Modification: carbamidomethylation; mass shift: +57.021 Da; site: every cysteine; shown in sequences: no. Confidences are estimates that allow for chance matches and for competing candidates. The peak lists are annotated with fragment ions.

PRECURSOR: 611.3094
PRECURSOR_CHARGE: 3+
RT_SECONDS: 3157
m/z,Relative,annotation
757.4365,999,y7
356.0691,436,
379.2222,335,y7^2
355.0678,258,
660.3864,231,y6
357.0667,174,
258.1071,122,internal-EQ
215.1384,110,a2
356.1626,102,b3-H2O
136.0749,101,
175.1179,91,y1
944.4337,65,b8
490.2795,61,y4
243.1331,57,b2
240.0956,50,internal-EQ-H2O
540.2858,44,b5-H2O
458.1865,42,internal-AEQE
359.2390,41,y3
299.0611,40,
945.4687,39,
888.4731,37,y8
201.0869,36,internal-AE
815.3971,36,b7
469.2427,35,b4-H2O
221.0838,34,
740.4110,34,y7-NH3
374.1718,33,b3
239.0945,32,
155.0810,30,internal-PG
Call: ELMLAEQEMPGLMALR
Conf.: 0.99
Mods: none; Formula: C78H134N20O24S3; Monoisotopic mass: 1830.9042 Da; Explained intensity: 70%; Neutral mass: 1830.906 Da

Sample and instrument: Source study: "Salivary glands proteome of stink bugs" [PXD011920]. Conditions of this sample: material: salivary glands (mature females); extract: soluble protein, trypsin digest. The proteins underwent trypsin digestion. The instrument was Q Exactive Plus.